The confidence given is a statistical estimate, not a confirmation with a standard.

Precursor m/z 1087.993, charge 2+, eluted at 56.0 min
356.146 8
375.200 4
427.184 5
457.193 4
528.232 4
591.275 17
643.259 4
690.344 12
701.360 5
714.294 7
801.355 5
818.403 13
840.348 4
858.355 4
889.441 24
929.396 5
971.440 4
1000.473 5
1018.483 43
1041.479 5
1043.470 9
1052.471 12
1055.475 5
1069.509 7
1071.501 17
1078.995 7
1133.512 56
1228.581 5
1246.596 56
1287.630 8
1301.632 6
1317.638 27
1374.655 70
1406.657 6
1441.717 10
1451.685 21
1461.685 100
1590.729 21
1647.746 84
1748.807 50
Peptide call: APEETGESGALDEAQVSEAER (99%)
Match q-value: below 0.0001 | Organism: Toxoplasma gondii | Order not shown by the fragments: P2-E4, S17-E18, A19-R21
Peaks accounted for:
356.146 → PEE internal
375.200 → y3
427.184 → b4
457.193 → PEET internal
528.232 → b5
591.275 → y5
643.259 → PEETGE internal
690.344 → y6
714.294 → b7
818.403 → y7
840.348 → b9-H2O
858.355 → b9
889.441 → y8
929.396 → b10
1000.473 → y9-H2O
1018.483 → y9
1043.470 → y20-H2O(2+)
1052.471 → y20(2+)
1078.995 → prec-H2O(2+)
1133.512 → y10
1228.581 → y11-H2O
1246.596 → y11
1317.638 → y12
1374.655 → y13
1461.685 → y14
1590.729 → y15
1647.746 → y16
1748.807 → y17

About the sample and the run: The study's record names Homo sapiens and Toxoplasma gondii RH. Experimental condition: strain: RH AP2XII-1 mAID / AP2XI-2 mAID; material: infected human foreskin fibroblast cells; genotype: AP2XII-1 and AP2XI-2 conditional double knockdown (auxin-inducible degron); treatment: indole-3-acetic acid (AP2 depletion); time: 48 h; medium: DMEM with 10% fetal bovine serum. The protease used was trypsin. The spectra were recorded on Q Exactive HF.